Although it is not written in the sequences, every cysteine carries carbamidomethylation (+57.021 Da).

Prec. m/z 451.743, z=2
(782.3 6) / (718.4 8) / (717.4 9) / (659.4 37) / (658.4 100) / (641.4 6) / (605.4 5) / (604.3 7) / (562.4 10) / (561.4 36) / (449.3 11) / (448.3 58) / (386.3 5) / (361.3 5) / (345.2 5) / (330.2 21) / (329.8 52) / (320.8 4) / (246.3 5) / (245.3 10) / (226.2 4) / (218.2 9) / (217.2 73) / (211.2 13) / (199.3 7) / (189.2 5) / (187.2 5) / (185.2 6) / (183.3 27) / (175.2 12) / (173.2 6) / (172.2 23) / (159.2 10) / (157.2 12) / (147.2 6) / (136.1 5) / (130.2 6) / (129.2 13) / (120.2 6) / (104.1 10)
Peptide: MLPLSGER, 0.99
PTMs: none
Intensity explained: 66%
Backbone bonds with an ion: 6 of 7
Order not fixed by the main ion series: G6-E7
Peak annotations:
157.2 y1-H2O
175.2 y1
217.2 a2
245.3 b2
320.8 y6-H2O^2+
329.8 y6^2+
361.3 y3
386.3 y7^2+
448.3 y4
449.3 y4 isotope
561.4 y5
562.4 y5 isotope
641.4 y6-NH3
658.4 y6
659.4 y6 isotope

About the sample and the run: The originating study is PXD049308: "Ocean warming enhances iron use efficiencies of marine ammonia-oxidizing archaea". The origin of the sample is Nitrosopumilus maritimus SCM1. The sample: strain: SCM1; material: whole cells; medium: trace metal clean medium with 1 mM ammonia. Protein digestion was performed with trypsin. Source instrument: Orbitrap Fusion. Expect fragment mass errors of up to 0.5 m/z.